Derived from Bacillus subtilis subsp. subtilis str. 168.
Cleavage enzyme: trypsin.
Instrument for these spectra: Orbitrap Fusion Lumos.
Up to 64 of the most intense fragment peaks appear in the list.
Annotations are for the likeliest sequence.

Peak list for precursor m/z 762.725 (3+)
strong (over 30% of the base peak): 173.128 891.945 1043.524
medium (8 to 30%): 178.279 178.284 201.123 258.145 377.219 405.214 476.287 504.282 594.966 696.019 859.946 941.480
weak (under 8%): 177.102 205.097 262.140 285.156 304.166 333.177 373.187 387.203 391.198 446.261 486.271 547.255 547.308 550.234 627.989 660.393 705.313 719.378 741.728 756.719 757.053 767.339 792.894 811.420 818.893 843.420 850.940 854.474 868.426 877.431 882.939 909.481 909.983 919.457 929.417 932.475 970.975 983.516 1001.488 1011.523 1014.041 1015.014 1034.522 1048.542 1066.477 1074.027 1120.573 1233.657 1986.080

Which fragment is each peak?
262.140 y2, 333.177 y3, 446.261 y4, 547.308 y5, 660.393 y6, 854.474 y8, 983.516 y9, 1120.573 y10, 1233.657 y11, 719.378 y13^2, 792.894 y14^2, 843.420 y15^2, 891.945 y16^2, 941.480 y17^2, 1015.014 y18^2, 1043.524 y19^2, 696.019 y19^3, 201.123 b2, 258.145 b3, 405.214 b4, 504.282 b5, 811.420 y15-CH4SO^2, 859.946 y16-CH4SO^2, 882.939 y16-H2O^2, 909.481 y17-CH4SO^2, 932.475 y17-H2O^2, 1011.523 y19-CH4SO^2, 1034.522 y19-H2O^2, 387.203 b4-H2O, 486.271 b5-H2O, 173.128 a2, 377.219 a4, 476.287 a5, 756.719 parent-H2O^3, 757.053 parent-NH3^3, 177.102 int(GF-CO), 205.097 int(GF), 304.166 int(GFV), 550.234 int(PTM[Oxidation]GF), 909.983 y17-CH4SO^2 M+1

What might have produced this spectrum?
SIGFVPTM[Oxidation]GFLHEGHLTLADK, probability 99%